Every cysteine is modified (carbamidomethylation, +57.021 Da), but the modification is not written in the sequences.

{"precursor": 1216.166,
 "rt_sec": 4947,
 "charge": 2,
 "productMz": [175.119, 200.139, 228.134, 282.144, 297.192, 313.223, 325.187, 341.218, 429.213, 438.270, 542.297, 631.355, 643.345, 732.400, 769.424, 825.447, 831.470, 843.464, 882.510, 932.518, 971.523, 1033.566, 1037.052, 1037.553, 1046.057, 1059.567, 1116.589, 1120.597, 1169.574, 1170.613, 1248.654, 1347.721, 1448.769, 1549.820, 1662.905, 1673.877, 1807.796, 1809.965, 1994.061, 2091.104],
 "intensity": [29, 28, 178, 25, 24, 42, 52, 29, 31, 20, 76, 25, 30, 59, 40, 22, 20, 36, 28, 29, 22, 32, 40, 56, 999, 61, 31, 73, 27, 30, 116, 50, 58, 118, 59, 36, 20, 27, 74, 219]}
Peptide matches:
1) GGIIPPSFITTVQSTTVTSGQLAR	very high, 99%
Mods: none
Calculated monoisotopic mass: 2430.3118 Da
Bond coverage: 16 of 23
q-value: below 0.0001
Precursor neutral mass: 2430.317 Da
Order taken from the database: G1-I3, P6-S7, S19-A23
Fragment ions:
* 175.119 = y1
* 200.139 = a3
* 228.134 = b3
* 282.144 = int PPS
* 313.223 = a4
* 341.218 = b4
* 429.213 = int PPSF
* 438.270 = b5
* 542.297 = int PPSFI
* 631.355 = y6
* 643.345 = int PPSFIT
* 732.400 = y7
* 769.424 = b8
* 831.470 = y8
* 882.510 = b9
* 932.518 = y9
* 1033.566 = y10
* 1037.052 = y20-18(2+)
* 1037.553 = y20-17(2+)
* 1046.057 = y20(2+)
* 1120.597 = y11
* 1248.654 = y12
* 1347.721 = y13
* 1448.769 = y14
* 1549.820 = y15
* 1662.905 = y16
* 1809.965 = y17
* 1994.061 = y19
* 2091.104 = y20

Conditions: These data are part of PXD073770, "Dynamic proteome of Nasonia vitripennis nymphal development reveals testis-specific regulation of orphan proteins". The sample analysed here came from Nasonia vitripennis. Digest: trypsin. Mass spectrometer: Q Exactive HF.